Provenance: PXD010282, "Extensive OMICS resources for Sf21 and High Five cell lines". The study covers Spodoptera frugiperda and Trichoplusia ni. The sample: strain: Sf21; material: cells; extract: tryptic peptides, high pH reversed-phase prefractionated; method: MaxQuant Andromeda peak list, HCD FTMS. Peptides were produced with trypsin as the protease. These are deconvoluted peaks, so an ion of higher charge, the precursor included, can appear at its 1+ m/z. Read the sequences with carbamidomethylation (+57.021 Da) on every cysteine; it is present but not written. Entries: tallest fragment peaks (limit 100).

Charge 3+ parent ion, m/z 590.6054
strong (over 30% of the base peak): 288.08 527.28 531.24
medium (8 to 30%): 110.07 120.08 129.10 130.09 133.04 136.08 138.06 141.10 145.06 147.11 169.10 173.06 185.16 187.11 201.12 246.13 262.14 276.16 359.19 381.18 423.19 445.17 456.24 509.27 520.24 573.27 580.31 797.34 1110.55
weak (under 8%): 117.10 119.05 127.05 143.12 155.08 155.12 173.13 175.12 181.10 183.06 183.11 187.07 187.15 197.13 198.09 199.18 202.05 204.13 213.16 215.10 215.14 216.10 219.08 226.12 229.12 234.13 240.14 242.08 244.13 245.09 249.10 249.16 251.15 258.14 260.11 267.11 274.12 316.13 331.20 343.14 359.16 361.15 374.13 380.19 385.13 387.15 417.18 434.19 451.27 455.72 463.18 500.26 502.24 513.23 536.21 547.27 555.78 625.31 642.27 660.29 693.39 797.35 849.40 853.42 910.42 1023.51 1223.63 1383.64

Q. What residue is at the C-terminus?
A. Lysine [K].

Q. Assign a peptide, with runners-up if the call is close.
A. N[+0.9840]GDVCISILHEPGDDK
Assignment confidence: 0.98
Other contenders: -

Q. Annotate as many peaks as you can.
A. 147.11 y(1), 262.14 y(2), 434.19 y(4), 531.24 y(5), 660.29 y(6), 797.34 y(7), 910.42 y(8), 455.72 y(8)^2, 1023.51 y(9), 1223.63 y(11), 1383.64 y(12), 173.06 b(2), 288.08 b(3), 387.15 b(4), 129.10 y(1)-18, 130.09 y(1)-17, 244.13 y(2)-18, 359.16 y(3)-18, 513.23 y(5)-18, 642.27 y(6)-18, 145.06 a(2), 343.14 internal-CIS-18, 361.15 internal-CIS, 380.19 internal-LHE, 385.13 internal-PGDD, 451.27 internal-SILH, 110.07 immonium H, 133.04 immonium C(cam)

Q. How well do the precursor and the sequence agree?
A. Against the calculated m/z of 590.6052, the error is +0.3 ppm.